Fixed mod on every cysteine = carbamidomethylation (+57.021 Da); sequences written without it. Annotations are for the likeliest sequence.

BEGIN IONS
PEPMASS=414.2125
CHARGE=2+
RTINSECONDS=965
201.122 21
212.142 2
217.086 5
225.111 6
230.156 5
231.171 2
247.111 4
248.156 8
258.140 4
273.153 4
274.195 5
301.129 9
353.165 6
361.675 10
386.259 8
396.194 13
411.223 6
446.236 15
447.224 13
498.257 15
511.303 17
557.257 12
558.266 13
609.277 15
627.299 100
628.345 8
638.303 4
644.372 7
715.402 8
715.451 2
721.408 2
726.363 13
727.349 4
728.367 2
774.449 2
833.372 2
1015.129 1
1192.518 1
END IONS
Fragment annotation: b2 201.122; y2 248.156; y3 411.223; y4 498.257; y5-H2O 609.277; y5 627.299; y6 726.363
Peptide: TVESYTK
Estimated confidence: 0.99
Chemical formula: C36H58N8O14 | Calculated mass: 826.4072 Da | Precursor error: +3.9 ppm | Explained intensity: 48% | Bond coverage: 5 of 6 | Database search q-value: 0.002 | Measured neutral mass: 826.410 Da | Order not fixed by the main ion series: T6-K7

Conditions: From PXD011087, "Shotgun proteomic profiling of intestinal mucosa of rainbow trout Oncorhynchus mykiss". The sample material stems from Oncorhynchus mykiss. Sample details: material: posterior intestinal mucosa; treatment: Yersinia ruckeri biotype 1 (CSF007-82) bath exposure; time: 3 days post exposure; extract: FASP tryptic digest. Cleavage enzyme: trypsin. Data acquired on TripleTOF 5600.